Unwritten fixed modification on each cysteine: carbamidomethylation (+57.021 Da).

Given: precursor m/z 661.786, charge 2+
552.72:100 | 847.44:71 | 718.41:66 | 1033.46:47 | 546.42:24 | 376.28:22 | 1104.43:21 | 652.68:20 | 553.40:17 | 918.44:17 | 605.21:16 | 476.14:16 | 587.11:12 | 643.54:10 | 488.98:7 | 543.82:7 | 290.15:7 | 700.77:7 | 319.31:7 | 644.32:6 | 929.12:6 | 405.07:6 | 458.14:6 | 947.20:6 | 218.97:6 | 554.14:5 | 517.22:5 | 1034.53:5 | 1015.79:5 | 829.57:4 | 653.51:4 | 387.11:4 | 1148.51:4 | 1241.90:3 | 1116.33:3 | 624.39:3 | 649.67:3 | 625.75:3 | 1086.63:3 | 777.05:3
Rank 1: SMADAEGDGLGGSR (99%)
Modifications: none | Explained intensity: 85% | Cleavages seen: 9 of 13 | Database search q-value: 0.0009 | Protein: Uncharacterized protein (NPIL_72661, A0A8X6MMH5) | Measured neutral mass: 1321.557 Da
Annotation: 319.31 [y3], 376.28 [y4], 546.42 [y6], 718.41 [y8], 847.44 [y9], 918.44 [y10], 1033.46 [y11], 517.22 [y11²⁺], 1104.43 [y12], 552.72 [y12²⁺], 218.97 [b2], 290.15 [b3], 405.07 [b4], 476.14 [b5], 605.21 [b6], 947.20 [b10], 1148.51 [b13], 829.57 [y9-H2O], 1086.63 [y12-H2O], 543.82 [y12-H2O²⁺], 387.11 [b4-H2O], 458.14 [b5-H2O], 587.11 [b6-H2O], 652.68 [prec-H2O²⁺], 1034.53 [y11+i]

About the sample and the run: Source organism: Nephila pilipes. enzyme=trypsin. Instrument used: LTQ Orbitrap. MS2 resolution: low (0.5 m/z tolerance).